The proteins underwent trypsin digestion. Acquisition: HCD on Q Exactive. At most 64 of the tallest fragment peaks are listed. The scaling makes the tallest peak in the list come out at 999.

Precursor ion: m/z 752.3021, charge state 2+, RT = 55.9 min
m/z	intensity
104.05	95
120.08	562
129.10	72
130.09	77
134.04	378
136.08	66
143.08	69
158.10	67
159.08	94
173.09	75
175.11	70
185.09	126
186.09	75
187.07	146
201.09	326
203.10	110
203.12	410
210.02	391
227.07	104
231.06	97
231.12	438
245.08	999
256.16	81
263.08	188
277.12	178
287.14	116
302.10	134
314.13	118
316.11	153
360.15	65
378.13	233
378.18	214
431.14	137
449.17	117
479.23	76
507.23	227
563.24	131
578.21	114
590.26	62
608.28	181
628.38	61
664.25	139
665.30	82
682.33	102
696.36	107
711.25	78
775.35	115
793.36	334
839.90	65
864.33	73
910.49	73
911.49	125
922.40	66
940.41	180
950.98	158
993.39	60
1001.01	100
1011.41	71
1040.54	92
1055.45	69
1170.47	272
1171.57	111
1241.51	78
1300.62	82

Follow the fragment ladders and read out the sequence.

Precursor m/z 752.3021 at 2+ works out to 1502.590 Da neutral mass.

Beginning at water plus a proton (19.018), read the y ions from the C-terminus:
y1 134.04: +115.02 = D
y2 263.08: +129.04 = E
y? 711.25: +448.17 = a gap, left open
MH+ minus the last y ion: 792.35 = a gap, left open

b-ion series, N-terminus onward, starting at 1.007 (a proton):
b2 231.12: +230.11 = possibly M + V
b3 378.18: +147.06 = F
b4 507.23: +129.05 = E
b5 608.28: +101.05 = T
b6 665.30: +57.02 = G
b7 793.36: +128.06 = Q
b8 940.41: +147.05 = F
b9 1055.45: +115.04 = D
b10 1170.47: +115.02 = D
b11 1241.51: +71.04 = A
From the last b ion up to MH+ less water: 244.08 = possibly D + E, or M(+15.99) + P

The steps fix <230.11>FETGQFDDAED, where a mass stands for residues that they leave open.

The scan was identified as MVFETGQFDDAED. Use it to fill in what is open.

230.11 = MV (calculated 230.109)
The peptide's calculated mass is 1502.587 Da.

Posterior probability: 99%
Peak identities: 245.08 y2-H2O, 120.08 imm. F, 231.12 b2, 203.12 a2, 134.04 y1, 793.36 b7, 201.09 AE internal, 1170.47 b10, 378.13 FDD internal, 507.23 b4, 378.18 b3, 263.08 y2, 608.28 b5, 940.41 b8, 277.12 FE internal, 316.11 y3-H2O, 187.07 DA internal, 431.14 y4-H2O, 302.10 DDA internal, 449.17 FDDA internal, 287.14 TGQ internal, 775.35 b7-H2O, 231.06 DD internal, 104.05 imm. M, 159.08 TG internal, 665.30 b6, 1241.51 b11, 711.25 y6, 479.23 a4, 186.09 GQ internal, 173.09 AE-CO internal, 1055.45 b9, 922.40 b8-H2O, 590.26 b5-H2O